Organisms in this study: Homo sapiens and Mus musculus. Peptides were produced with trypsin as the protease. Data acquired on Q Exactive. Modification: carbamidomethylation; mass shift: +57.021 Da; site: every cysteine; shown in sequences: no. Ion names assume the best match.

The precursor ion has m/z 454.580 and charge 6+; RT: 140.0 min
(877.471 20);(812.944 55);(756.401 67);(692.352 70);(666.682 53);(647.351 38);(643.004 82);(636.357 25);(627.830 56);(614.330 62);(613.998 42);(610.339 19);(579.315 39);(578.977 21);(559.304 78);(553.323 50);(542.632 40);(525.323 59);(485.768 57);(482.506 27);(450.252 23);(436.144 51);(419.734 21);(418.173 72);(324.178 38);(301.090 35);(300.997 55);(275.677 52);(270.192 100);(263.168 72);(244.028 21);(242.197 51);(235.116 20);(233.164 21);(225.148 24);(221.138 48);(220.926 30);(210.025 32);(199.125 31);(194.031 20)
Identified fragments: 450.252 = y7^2+, 324.178 = y8^3+, 559.304 = y9^2+, 627.830 = y10^2+, 692.352 = y11^2+, 756.401 = y12^2+, 812.944 = y13^2+, 613.998 = y15^3+, 643.004 = y16^3+, 666.682 = y17^3+, 270.192 = b2, 553.323 = b4, 636.357 = b5-H2O, 242.197 = a2, 614.330 = y15^3+ isotope
Match: RIPWTAASSQLKEHFAQFGHVRR
Estimated probability: 0.99
Competing matches: none
Modified residues: none
Theoretical neutral mass: 2721.4364 Da
Cleavages seen: 12 of 22
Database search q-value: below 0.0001
Source protein: SRA stem-loop-interacting RNA-binding protein, mitochondrial (SLIRP, Q9GZT3)
Taxon: Homo sapiens
Precursor neutral mass: 2721.436 Da